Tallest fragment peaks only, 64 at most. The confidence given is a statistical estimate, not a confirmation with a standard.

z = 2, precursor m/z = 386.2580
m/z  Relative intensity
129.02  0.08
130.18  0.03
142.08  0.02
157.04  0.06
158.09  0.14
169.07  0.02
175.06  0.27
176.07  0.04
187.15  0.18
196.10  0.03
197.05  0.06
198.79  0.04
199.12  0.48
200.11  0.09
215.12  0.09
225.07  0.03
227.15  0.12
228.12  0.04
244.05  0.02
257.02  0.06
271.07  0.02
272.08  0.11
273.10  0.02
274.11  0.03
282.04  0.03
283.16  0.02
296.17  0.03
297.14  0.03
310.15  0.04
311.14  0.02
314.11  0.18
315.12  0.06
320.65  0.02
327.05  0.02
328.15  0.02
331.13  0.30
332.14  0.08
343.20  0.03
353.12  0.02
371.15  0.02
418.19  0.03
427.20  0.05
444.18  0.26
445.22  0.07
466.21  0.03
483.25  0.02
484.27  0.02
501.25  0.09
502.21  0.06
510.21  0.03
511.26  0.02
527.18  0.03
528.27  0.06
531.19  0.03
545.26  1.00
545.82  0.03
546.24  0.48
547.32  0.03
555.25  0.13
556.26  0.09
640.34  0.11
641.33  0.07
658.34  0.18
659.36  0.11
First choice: LLTIGVR
Confidence: confident
Mods: none
Monoisotopic mass: 770.5014 Da
Precursor error: +0.0 ppm
Matched intensity: 56%
Cleavages seen: 6 of 6
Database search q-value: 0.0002
Taxon: Trichodesmium erythraeum
Labelled peaks: 175.06 y1 +R; 274.11 y2 +V; 331.13 y3 +G; 444.18 y4 +I; 545.26 y5 +T; 658.34 y6 +L; 227.15 b2 +LL; 157.04 y1-H2O; 158.09 y1-NH3; 314.11 y3-NH3; 427.20 y4-NH3; 527.18 y5-H2O; 528.27 y5-NH3; 640.34 y6-H2O; 310.15 b3-H2O; 199.12 a2; 445.22 y4 iso1

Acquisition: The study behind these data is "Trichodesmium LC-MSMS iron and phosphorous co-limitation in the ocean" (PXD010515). Taxon: Trichodesmium erythraeum IMS101. The sample was digested using trypsin. Spectra from Orbitrap Fusion. Low-resolution MS/MS; allow 0.5 m/z on fragment masses.